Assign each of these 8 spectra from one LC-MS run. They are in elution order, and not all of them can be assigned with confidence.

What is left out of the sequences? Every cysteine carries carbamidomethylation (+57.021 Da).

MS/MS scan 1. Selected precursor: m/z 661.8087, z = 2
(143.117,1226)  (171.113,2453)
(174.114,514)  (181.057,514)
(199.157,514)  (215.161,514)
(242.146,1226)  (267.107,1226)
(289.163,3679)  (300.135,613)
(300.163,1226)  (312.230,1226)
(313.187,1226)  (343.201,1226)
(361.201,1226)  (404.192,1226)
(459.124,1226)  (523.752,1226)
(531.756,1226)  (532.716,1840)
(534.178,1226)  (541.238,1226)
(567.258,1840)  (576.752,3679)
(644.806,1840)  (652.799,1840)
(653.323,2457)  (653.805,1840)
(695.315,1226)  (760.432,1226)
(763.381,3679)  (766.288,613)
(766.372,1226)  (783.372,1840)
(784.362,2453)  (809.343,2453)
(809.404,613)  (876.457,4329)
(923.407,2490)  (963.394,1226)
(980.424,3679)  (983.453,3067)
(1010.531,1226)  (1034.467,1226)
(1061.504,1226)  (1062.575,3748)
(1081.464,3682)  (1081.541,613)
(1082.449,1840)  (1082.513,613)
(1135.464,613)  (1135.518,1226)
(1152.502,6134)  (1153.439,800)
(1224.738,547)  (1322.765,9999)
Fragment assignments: 289.163 y3 +GGR, 404.192 y4 +D, 567.258 y5 +Y, 695.315 y6 +Q, 809.343 y7 +N, 923.407 y8 +N, 980.424 y9 +G, 1081.464 y10 +T, 541.238 y10^2, 1152.502 y11 +A, 576.752 y11^2, 171.113 b2 +AV, 242.146 b3 +A, 343.201 b4 +T, 1034.467 b10, 963.394 y9-NH3, 532.716 y10-NH3^2, 1135.464 y11-NH3, 143.117 a2, 652.799 precursor-H2O^2
Ranking:
1. AVATGNNQYDGGR, probability 99%
Precursor neutral mass: 1321.603 Da

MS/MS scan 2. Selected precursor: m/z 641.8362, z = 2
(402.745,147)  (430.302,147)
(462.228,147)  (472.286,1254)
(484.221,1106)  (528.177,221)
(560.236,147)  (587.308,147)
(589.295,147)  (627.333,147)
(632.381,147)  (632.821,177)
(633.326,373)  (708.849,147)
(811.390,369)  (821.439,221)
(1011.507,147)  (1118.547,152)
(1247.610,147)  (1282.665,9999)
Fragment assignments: 472.286 y4, 587.308 y5 +D, 821.439 y7 +PH, 811.390 b7, 1011.507 b9 +LS, 632.821 precursor-H2O^2, 633.326 precursor-NH3^2
Ranking:
1. FTGRPHDLSPR, probability 90%
Precursor neutral mass: 1281.658 Da

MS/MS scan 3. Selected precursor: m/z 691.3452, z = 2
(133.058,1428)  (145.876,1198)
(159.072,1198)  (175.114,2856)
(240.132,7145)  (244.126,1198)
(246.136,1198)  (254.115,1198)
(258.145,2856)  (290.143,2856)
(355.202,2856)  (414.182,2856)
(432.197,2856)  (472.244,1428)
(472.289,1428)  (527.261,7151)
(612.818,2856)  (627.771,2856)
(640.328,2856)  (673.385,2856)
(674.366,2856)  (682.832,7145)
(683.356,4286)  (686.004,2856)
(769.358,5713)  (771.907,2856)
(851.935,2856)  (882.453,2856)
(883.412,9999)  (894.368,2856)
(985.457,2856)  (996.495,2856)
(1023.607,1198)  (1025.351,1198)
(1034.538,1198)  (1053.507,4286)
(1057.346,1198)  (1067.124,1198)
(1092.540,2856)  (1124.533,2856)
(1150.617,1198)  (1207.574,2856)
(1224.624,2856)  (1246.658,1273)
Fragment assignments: 290.143 y2 +DR, 640.328 y5 +HNV, 769.358 y6 +E, 883.412 y7 +N, 996.495 y8 +L, 1053.507 y9 +G, 527.261 y9^2, 1124.533 y10 +A, 258.145 b3 +ASV, 1092.540 b11, 1207.574 b12 +D, 240.132 b3-H2O, 682.832 precursor-NH3^2
Ranking:
1. ASVAGLNEHNVDR, probability 99%
Precursor neutral mass: 1380.676 Da

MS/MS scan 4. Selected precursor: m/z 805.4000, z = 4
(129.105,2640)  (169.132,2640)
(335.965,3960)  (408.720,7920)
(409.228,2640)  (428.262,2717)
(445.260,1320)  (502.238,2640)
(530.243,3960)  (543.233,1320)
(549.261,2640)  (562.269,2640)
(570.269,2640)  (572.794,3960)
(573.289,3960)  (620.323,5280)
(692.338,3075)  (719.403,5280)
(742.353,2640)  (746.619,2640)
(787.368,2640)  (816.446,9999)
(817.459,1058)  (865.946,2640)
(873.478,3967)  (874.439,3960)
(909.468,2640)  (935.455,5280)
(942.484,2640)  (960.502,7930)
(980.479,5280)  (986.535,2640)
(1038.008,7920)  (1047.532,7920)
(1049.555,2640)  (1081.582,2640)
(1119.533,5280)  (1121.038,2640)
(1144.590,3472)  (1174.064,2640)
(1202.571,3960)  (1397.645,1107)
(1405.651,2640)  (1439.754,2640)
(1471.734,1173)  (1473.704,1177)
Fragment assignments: 620.323 y6, 719.403 y7 +V, 816.446 y8 +P, 408.720 y8^2, 873.478 y9 +G, 960.502 y10 +S, 1047.532 y11 +S, 1144.590 y12 +P, 572.794 y12^2, 935.455 b8, 1405.651 b12, 980.479 b17^2, 1038.008 b18^2 +D, 692.338 b18^3, 942.484 y10-H2O, 1121.038 b20-H2O^2
Ranking:
1. SKDDVKDFINENKPVTEDPSSGPVATEATK, probability 90%
Precursor neutral mass: 3217.571 Da

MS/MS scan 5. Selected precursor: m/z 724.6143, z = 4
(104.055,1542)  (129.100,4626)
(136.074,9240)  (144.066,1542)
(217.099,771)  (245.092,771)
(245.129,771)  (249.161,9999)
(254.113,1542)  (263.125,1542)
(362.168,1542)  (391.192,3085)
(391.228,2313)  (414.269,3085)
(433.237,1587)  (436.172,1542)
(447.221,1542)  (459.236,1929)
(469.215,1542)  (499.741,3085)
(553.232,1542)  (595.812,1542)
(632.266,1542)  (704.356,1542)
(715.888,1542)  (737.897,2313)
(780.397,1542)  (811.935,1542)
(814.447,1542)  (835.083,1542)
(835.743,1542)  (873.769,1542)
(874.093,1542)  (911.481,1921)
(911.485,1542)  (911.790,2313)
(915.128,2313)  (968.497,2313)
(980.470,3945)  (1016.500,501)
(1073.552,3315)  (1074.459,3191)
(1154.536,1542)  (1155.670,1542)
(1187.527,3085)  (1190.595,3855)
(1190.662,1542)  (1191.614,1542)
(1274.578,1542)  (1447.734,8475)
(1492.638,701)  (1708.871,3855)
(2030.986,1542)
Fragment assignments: 391.228 y3 +PFK, 980.470 y9, 1190.595 y11 +PI, 595.812 y11^2, 737.897 y14^2 +GVK, 1708.871 y16 +SF, 911.485 y17^2 +L, 873.769 y25^3, 391.192 b3 +YLN, 1074.459 b10, 1187.527 b11 +L, 1274.578 b12 +S, 2030.986 b19, 835.743 b24^3, 704.356 y6-NH3, 968.497 y18-NH3^2, 249.161 a2, 245.129 int ML, 104.055 immonium M, 136.074 immonium Y
Ranking:
1. YLNTEHAGGMLSFGVKPIDSGDKSPFK, probability 90%
Precursor neutral mass: 2894.428 Da

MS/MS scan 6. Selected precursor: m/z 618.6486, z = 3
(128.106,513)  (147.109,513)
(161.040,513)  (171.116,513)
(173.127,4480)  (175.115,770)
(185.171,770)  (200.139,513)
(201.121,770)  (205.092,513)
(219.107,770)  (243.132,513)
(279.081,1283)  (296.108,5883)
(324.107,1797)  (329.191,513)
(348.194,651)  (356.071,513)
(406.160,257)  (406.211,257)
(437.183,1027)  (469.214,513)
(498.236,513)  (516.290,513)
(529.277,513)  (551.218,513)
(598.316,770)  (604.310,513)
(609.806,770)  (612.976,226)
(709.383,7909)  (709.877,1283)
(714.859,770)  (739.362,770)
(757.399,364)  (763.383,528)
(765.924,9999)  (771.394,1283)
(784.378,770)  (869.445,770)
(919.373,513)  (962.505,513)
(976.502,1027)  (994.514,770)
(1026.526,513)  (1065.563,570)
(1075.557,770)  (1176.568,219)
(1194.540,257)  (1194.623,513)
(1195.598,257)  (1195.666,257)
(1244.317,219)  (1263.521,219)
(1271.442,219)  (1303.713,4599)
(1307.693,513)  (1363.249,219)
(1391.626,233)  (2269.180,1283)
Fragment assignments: 1303.713 y11, 709.383 y12^2 +N, 765.924 y13^2 +I, 324.107 b2 +CY, 437.183 b3 +I, 551.218 b4 +N, 757.399 y13-NH3^2, 296.108 a2, 612.976 precursor-NH3^3
Ranking:
1. CYINPFVTLTEQGRR, probability 60%
Precursor neutral mass: 1852.924 Da
Probable second peptide in the scan: SLFAVSKETAQLEAESFDLKQK, charge 4, m/z 618.08; its peaks: 348.194 b3, 1065.563 y9, 1307.693 y11, 2269.180 y20

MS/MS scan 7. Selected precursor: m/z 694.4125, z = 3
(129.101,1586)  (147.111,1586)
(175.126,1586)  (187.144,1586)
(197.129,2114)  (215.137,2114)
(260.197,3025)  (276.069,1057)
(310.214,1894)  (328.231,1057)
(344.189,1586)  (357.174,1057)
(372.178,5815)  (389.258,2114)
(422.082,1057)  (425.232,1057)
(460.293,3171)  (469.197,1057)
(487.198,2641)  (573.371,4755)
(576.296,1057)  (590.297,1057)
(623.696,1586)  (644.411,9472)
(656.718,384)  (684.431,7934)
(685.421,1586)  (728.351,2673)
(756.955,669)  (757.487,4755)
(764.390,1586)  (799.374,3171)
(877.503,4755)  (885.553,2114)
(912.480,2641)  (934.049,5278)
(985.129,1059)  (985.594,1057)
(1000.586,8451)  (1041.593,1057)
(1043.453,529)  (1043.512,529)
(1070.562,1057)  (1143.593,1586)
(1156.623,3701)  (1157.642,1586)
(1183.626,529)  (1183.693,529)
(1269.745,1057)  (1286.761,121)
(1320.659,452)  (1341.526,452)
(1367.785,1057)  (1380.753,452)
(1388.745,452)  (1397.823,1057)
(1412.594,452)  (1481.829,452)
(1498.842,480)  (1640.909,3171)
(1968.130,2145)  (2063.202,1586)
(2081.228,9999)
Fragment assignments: 147.111 y1 +K, 260.197 y2 +I, 684.431 y6, 1640.909 y14, 877.503 y15^2 +L, 934.049 y16^2 +L, 1968.130 y17 +T, 656.718 y17^3, 215.137 b2 +LT, 1041.593 b9, 1156.623 b10 +D, 1397.823 b12 +LK, 129.101 y1-H2O, 197.129 b2-H2O, 310.214 b3-H2O, 1380.753 b12-NH3, 187.144 a2, 2081.228 precursor
Ranking:
1. LTLLESIRDDLKPVVEIK, probability 99%
Precursor neutral mass: 2080.216 Da

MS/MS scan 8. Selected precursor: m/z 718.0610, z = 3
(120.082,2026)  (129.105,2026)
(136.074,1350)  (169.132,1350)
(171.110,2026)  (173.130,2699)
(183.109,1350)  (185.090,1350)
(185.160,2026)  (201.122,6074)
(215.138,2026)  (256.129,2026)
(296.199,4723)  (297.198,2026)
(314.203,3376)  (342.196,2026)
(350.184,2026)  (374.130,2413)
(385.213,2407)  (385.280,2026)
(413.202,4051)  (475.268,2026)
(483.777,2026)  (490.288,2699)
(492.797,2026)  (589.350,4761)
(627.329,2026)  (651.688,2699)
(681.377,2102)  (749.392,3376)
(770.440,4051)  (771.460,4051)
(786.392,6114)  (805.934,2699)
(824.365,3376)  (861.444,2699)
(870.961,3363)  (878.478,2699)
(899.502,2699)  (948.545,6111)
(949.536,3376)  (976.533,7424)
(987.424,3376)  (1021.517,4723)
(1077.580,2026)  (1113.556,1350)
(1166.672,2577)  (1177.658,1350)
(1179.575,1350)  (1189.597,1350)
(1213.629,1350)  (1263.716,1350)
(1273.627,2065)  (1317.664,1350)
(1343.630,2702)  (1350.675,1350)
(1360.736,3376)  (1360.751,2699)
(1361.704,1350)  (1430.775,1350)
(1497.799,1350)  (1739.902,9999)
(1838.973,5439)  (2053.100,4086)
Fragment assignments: 749.392 y12^2, 805.934 y13^2 +L, 1739.902 y14 +E, 1838.973 y15 +V, 976.533 y16^2 +L, 2053.100 y17 +T, 201.122 b2 +VT, 314.203 b3 +L, 861.444 y14-H2O^2, 183.109 b2-H2O, 296.199 b3-H2O, 173.130 a2, 120.082 immonium F, 136.074 immonium Y
Ranking:
1. VTLVELFKEGHIFTDLYK, probability 90%
Precursor neutral mass: 2151.161 Da
Probable second peptide in the scan: KAEVSLAALTAYEHIASGNDLAPSVEPYVVELTK, charge 5, m/z 717.98; its peaks: 490.288 y4, 770.440 b8, 948.545 y8, 1077.580 y9, 1360.736 y12

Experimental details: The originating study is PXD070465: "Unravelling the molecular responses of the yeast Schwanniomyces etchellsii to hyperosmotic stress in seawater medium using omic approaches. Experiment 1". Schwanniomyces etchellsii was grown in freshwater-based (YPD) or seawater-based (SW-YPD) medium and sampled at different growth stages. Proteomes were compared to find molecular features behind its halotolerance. Conditions of this sample: organism: Schwanniomyces etchellsii; strain: CECT 11406; material: yeast cells. Protease used: trypsin. Acquisition instrument: TripleTOF 6600+.